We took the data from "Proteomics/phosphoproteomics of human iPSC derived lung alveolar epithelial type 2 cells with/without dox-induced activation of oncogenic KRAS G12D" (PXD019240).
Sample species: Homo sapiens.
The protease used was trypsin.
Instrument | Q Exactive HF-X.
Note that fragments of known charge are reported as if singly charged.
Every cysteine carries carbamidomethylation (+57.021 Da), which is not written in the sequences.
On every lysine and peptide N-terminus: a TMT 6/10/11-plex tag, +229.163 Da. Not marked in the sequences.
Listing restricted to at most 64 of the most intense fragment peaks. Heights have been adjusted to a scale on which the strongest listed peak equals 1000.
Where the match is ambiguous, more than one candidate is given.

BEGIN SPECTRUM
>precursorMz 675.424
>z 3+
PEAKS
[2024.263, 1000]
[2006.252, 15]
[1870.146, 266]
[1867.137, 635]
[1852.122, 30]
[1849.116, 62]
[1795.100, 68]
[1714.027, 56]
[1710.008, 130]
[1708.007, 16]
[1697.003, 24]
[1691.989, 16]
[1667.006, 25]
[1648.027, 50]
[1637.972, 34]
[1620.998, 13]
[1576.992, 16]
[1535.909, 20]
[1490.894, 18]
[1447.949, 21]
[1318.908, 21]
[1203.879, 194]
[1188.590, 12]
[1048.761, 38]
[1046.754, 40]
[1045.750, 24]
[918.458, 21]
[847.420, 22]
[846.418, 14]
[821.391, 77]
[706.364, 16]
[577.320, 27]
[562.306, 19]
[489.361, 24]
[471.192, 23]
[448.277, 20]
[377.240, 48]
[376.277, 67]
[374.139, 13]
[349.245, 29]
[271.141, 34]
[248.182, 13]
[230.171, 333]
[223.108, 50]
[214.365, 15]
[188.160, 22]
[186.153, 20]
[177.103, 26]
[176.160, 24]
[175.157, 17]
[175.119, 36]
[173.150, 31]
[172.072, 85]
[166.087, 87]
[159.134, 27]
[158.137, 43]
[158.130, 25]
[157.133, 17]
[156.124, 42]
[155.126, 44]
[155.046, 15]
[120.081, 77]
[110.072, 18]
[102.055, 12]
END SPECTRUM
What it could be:
* FAEEDKKLK, probability 99%
Elemental formula: C82[13C]16H162N16[15N]4O24
Calculated monoisotopic mass: 2023.2489 Da
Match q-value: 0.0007
Source protein: Endoplasmic reticulum chaperone BiP (HSPA5, P11021)
Location: 548-556
Precursor neutral mass: 2023.250 Da
Ions assigned: Imm-E at 102.055, Imm-F at 120.081, tag ion at 230.171, a1 at 349.245, y1 at 376.277, b1 at 377.240, b2 at 448.277, y2 at 489.361, b3 at 577.320, b4 at 706.364, b5 at 821.391, y4 at 1203.879, y5 at 1318.908, y6 at 1447.949, b7 at 1535.909, y7 at 1576.992, y8 at 1648.027, prec at 2024.263